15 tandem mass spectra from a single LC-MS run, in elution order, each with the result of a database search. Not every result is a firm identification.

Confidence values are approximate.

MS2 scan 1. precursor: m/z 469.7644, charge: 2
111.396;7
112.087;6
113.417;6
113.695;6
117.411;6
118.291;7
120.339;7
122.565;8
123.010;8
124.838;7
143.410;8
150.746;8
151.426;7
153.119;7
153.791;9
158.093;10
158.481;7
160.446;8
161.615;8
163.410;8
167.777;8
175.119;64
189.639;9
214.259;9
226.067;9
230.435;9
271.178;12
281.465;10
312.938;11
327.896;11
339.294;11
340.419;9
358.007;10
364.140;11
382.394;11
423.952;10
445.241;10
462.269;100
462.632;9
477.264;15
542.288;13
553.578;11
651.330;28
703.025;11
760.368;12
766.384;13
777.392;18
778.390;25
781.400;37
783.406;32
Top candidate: not identified
Observed mass: 937.514 Da

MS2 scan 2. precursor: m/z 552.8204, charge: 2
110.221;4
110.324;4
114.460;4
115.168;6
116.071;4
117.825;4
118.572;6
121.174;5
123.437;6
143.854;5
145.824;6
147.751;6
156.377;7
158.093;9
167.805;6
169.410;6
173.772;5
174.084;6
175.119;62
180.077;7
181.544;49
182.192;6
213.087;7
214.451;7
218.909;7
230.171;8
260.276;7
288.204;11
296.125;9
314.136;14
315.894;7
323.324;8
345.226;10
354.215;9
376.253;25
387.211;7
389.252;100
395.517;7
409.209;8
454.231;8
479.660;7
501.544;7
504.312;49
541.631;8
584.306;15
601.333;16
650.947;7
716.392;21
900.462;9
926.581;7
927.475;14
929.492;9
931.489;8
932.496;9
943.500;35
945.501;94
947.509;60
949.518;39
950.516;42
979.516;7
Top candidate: [TMTpro]-AQPDTLR
Posterior probability: 60%
Alternatives: none of these (confidence 40%)
Observed mass: 1103.626 Da
Annotated peaks: 158.093 y1-NH3, 175.119 y1, 288.204 y2, 296.125 internal PDT-H2O, 314.136 internal PDT, 376.253 b1, 389.252 y3, 504.312 b2, 584.306 y5-NH3, 601.333 y5, 716.392 b4

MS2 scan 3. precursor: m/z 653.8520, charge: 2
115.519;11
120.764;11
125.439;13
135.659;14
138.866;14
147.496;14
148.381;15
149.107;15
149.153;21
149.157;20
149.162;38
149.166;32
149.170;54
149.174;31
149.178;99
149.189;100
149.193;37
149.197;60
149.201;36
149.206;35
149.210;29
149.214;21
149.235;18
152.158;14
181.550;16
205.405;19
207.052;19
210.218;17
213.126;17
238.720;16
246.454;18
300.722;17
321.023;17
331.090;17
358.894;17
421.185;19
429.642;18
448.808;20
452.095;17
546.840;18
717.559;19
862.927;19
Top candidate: unidentified
Observed mass: 1305.689 Da

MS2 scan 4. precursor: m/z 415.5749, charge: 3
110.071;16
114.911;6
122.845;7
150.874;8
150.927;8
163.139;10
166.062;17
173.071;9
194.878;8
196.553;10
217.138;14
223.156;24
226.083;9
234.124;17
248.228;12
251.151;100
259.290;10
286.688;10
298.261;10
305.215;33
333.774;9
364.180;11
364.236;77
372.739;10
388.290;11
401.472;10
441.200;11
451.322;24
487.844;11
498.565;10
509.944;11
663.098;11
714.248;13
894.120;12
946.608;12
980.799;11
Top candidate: unidentified
Observed mass: 1243.703 Da

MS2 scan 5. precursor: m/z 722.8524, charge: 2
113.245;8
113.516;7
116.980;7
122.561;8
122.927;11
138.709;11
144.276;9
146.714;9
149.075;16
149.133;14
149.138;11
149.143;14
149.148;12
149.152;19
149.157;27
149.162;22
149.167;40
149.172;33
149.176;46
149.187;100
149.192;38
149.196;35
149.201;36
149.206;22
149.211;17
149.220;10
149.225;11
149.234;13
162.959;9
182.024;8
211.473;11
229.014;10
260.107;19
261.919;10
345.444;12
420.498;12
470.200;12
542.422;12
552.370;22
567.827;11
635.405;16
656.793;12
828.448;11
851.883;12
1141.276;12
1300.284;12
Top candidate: no reliable match
Observed mass: 1443.690 Da

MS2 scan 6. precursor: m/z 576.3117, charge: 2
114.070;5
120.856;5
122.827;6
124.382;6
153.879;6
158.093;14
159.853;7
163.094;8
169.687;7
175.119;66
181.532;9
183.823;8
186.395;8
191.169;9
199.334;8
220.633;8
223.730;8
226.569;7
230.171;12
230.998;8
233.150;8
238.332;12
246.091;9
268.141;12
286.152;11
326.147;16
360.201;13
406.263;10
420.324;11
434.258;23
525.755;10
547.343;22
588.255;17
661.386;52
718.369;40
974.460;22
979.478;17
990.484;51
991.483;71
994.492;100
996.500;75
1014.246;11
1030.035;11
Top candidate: [TMTpro]-ELNMGQR
Posterior probability: 50%
Alternatives: none of these (confidence 50%)
Observed mass: 1150.609 Da
Annotated peaks: 158.093 y1-NH3, 175.119 y1, 286.152 y2-NH3, 360.201 y3, 406.263 a1, 434.258 b1, 547.343 b2, 588.255 y5-NH3, 661.386 b3, 718.369 y6

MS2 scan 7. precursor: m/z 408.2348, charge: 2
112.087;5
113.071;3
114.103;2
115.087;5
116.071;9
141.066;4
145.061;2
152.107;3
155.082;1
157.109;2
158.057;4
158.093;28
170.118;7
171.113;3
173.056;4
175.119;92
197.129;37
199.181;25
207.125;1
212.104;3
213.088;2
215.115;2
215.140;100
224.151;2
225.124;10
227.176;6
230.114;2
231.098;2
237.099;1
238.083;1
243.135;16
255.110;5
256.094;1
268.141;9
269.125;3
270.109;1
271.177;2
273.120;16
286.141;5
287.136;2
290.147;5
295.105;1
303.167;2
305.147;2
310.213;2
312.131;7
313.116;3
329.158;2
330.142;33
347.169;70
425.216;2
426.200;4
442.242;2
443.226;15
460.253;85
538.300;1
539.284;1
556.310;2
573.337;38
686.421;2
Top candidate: [Acetyl]-SILTSPR
Posterior probability: 55%
Alternatives: none of these (confidence 45%)
Observed mass: 814.455 Da
Annotated peaks: 112.087 immonium R-NH3, 157.109 y1-H2O, 158.093 y1-NH3, 175.119 y1, 199.181 internal IL-CO, 215.140 a2, 225.124 b2-H2O, 227.176 internal IL, 243.135 b2, 286.141 internal TSP, 442.242 y4-H2O, 443.226 y4-NH3, 460.253 y4, 556.310 y5-NH3, 573.337 y5, 686.421 y6

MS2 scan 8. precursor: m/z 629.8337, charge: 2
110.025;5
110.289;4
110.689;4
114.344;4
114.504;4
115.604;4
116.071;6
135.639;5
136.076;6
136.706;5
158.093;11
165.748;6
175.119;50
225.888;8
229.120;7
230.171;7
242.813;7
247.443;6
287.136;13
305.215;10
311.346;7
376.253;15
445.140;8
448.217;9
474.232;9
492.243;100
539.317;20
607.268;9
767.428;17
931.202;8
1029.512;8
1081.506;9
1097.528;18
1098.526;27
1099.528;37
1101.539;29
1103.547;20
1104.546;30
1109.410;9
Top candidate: [TMTpro]-AYLDSTER
Posterior probability: 85%
Alternatives: none of these (confidence 15%)
Matched intensity: 48%
Observed mass: 1257.653 Da
Annotated peaks: 136.076 immonium Y, 158.093 y1-NH3, 175.119 y1, 229.120 internal LD, 287.136 y2-NH3, 305.215 cleaved tag, 376.253 b1, 474.232 y4-H2O, 492.243 y4, 539.317 b2, 607.268 y5, 767.428 b4

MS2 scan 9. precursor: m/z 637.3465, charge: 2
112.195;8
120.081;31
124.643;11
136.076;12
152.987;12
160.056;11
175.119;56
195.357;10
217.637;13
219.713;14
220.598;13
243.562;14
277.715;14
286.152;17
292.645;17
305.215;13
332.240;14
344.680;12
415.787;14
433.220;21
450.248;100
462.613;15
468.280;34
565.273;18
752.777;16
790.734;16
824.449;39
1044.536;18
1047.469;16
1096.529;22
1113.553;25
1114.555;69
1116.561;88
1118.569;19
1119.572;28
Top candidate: [TMTpro]-YIQDFQR
Posterior probability: 25%
Alternatives: [TMTpro]-YLQDFQR (confidence 25%); none of these (confidence 50%)
Observed mass: 1272.678 Da
Annotated peaks, assuming the first: 120.081 immonium F, 136.076 immonium Y, 175.119 y1, 286.152 y2-NH3, 305.215 cleaved tag, 433.220 y3-NH3, 450.248 y3, 468.280 b1, 565.273 y4, 824.449 b4

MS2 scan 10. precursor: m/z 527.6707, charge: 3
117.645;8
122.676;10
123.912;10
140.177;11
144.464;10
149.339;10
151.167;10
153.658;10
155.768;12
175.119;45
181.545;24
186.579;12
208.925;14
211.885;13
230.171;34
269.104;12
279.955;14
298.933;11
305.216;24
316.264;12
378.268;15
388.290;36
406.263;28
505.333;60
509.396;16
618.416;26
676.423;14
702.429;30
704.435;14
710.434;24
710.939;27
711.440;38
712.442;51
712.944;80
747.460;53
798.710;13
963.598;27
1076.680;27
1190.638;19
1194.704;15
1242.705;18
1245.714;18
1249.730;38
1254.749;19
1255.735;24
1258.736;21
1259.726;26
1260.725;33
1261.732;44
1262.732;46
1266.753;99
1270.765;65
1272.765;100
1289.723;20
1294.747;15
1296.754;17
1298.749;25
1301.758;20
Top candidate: [TMTpro]-TVIELK[TMTpro]NR
Posterior probability: 70%
Alternatives: none of these (confidence 30%)
Observed mass: 1579.990 Da
Annotated peaks: 175.119 y1, 305.216 cleaved tag, 378.268 a1, 406.263 b1, 505.333 b2, 618.416 b3, 704.435 y3-NH3, 747.460 b4, 963.598 y5, 1076.680 y6

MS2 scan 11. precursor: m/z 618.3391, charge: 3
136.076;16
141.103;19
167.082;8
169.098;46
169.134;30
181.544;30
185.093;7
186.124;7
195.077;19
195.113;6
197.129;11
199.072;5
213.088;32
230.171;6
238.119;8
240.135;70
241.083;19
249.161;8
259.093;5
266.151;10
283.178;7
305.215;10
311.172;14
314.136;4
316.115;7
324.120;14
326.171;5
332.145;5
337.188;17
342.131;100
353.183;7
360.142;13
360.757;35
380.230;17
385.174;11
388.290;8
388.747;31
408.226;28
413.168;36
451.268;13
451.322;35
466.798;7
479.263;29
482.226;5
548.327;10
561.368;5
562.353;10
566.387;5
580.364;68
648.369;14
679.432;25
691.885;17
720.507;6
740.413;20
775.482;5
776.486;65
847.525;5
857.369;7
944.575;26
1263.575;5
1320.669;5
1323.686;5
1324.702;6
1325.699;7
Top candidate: [Acetyl]-SETAPAAPAAPAPVEK[TMTpro]
Posterior probability: 95%
Matched intensity: 66%
Observed mass: 1851.995 Da
Annotated peaks: 141.103 internal AP-CO, 169.098 internal AP, 169.134 internal PV-CO, 197.129 internal PV, 240.135 internal APA, 241.083 b2-H2O, 259.093 b2, 266.151 internal PAP, 305.215 cleaved tag, 311.172 internal APAA, 326.171 internal PVE, 332.145 a3, 337.188 internal PAAP, 342.131 b3-H2O, 360.142 b3, 380.230 y4-NH3 2+, 388.747 y4 2+, 408.226 internal PAAPA, 413.168 b4-H2O, 451.322 y1, 479.263 internal PAAPAA, 562.353 y2-H2O, 580.364 y2, 679.432 y3, 776.486 y4, 847.525 y5, 944.575 y6

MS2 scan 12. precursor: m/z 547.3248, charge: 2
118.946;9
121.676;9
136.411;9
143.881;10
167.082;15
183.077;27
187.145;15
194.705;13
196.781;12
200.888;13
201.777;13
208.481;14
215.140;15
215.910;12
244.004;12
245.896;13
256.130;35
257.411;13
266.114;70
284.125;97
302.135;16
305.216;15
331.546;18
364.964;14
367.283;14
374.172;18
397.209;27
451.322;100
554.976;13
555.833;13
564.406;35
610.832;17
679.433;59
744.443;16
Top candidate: [Acetyl]-GTTLDIK[TMTpro]
Posterior probability: 55%
Alternatives: none of these (confidence 45%)
Observed mass: 1092.635 Da
Annotated peaks: 183.077 b2-H2O, 187.145 internal TL-CO, 215.140 internal TL, 284.125 b3-H2O, 302.135 b3, 305.216 cleaved tag, 397.209 b4-H2O, 451.322 y1, 564.406 y2, 679.433 y3

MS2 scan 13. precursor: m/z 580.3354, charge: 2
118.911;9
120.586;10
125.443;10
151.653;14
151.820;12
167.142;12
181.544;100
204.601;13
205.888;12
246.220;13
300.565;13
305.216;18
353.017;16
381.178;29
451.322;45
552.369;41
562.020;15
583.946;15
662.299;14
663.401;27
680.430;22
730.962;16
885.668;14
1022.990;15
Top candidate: none found
Observed mass: 1158.656 Da

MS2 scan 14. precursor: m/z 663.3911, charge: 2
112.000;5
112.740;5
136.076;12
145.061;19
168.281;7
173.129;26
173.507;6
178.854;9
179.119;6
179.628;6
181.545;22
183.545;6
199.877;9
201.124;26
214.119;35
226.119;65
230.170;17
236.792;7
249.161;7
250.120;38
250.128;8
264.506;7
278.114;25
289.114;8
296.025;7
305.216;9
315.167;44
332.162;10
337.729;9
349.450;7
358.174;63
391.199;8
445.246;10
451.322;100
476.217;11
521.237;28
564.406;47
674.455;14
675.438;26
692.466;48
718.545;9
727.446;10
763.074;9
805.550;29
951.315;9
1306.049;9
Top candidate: no peptide assigned
Observed mass: 1324.768 Da

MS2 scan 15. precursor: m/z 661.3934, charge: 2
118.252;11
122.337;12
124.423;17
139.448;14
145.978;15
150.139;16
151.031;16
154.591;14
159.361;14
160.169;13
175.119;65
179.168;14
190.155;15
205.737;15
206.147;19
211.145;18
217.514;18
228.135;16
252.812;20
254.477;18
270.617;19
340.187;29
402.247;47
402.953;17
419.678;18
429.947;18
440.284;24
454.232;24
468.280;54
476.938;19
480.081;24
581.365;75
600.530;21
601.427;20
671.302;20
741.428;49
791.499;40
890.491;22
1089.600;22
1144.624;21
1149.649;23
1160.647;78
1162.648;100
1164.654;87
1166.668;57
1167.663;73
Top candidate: [TMTpro]-YLPLENLR
Posterior probability: 50%
Alternatives: none of these (confidence 50%)
Observed mass: 1320.772 Da
Annotated peaks: 175.119 y1, 340.187 internal PLE, 402.247 y3, 440.284 a1, 454.232 internal PLEN, 468.280 b1, 581.365 b2, 741.428 y6, 791.499 b4

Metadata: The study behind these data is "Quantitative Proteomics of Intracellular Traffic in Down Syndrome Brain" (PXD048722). The origin of the sample is Mus musculus. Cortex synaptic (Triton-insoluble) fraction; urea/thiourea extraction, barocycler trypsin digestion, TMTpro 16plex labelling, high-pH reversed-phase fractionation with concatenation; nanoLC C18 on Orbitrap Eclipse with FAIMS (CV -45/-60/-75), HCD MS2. The digest was prepared with trypsin.